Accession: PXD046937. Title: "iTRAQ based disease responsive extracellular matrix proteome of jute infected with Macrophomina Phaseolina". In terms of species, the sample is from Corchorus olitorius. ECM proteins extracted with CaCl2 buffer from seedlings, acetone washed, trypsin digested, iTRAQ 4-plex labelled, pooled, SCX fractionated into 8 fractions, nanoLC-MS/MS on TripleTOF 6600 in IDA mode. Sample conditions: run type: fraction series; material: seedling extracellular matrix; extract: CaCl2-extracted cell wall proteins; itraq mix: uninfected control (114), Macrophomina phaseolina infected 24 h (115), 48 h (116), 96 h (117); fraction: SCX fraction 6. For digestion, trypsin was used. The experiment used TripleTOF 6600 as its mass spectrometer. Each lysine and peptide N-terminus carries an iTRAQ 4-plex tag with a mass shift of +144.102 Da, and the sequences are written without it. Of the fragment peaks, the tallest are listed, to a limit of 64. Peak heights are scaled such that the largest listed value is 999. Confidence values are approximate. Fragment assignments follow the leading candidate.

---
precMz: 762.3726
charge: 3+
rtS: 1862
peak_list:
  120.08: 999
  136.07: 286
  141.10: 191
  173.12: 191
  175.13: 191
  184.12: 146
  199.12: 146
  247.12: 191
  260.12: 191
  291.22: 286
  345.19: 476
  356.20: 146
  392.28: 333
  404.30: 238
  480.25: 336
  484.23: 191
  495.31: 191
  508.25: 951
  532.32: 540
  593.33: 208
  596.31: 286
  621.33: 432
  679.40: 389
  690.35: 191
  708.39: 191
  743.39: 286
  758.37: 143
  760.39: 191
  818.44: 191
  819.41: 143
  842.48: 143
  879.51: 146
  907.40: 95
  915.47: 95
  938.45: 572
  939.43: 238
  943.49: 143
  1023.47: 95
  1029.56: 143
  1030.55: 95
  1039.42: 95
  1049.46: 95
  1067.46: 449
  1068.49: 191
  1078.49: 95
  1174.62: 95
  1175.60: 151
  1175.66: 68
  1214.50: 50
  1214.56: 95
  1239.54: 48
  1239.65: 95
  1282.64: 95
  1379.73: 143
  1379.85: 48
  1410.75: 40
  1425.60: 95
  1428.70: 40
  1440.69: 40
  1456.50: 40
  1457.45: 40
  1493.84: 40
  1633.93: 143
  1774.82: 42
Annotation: 291.22 -> y1+ | 596.31 -> y4+ | 743.39 -> y5+ | 842.48 -> y6+ | 943.49 -> y7+ | 345.19 -> b2+ | 508.25 -> b3+ | 621.33 -> b4+ | 708.39 -> b5+ | 938.45 -> b7+ | 1067.46 -> b8+ | 1214.50 -> b9+ | 532.32 -> y4-CH4SO+ | 679.40 -> y5-CH4SO+ | 879.51 -> y7-CH4SO+ | 690.35 -> b5-H2O+ | 1049.46 -> b8-H2O+ | 1425.60 -> b11-H2O+ | 480.25 -> a3+ | 593.33 -> a4+ | 120.08 -> immonium F | 136.07 -> immonium Y
Proposed sequence: EAYLSDDEFQTVFGM(+15.99)TK
Confidence in the match: near certain
Chemical formula: C96[13C]6H153N21[15N]2O34S
Monoisotopic mass: 2284.0813 Da
Cleavages seen: 12 of 16
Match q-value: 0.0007
Source protein: Villin headpiece (COLO4_28293, A0A1R3HLW9)
Neutral mass: 2284.096 Da
Stretches of unproven order: E1-A2, G14-T16